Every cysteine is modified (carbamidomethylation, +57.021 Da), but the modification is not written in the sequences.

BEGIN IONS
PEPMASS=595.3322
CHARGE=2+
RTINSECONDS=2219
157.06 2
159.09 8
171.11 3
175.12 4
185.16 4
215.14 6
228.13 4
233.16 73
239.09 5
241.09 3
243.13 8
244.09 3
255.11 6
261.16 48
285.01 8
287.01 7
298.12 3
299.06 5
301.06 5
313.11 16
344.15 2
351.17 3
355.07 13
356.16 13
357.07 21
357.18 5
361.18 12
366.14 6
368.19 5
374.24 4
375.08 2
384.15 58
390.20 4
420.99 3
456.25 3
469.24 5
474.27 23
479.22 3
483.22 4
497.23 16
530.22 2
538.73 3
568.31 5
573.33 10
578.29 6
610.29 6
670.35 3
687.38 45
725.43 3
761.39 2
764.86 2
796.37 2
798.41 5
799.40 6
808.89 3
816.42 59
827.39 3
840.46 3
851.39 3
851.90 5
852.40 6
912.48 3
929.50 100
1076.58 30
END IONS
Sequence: IFLENVIRDA, probability 0.99
PTMs: none | Elemental formula: C54H88N14O16 | Calculated mass: 1188.6503 Da | Precursor error: -0.4 ppm | Explained intensity: 61% | Termini: one end was not made by the enzyme | Order taken from the database: R8-A10
Assigned peaks: 215.14 = int(LE-CO); 233.16 = a2; 243.13 = int(LE); 244.09 = int(EN); 261.16 = b2; 344.15 = y3-NH3; 357.18 = int(LEN); 361.18 = y3; 374.24 = b3; 390.20 = int(FLE); 456.25 = y8-H2O++; 474.27 = y4; 573.33 = y5; 670.35 = y6-NH3; 687.38 = y6; 798.41 = y7-H2O; 799.40 = y7-NH3; 816.42 = y7; 912.48 = y8-NH3; 929.50 = y8; 1076.58 = y9

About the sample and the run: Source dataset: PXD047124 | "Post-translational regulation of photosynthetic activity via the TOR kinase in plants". Sample origin: Nicotiana benthamiana. Recorded for this sample: material: leaf; treatment: AZD-8055 (TOR inhibitor); dose: 10 µM. The sample was digested using trypsin. Acquired on Q Exactive with HCD.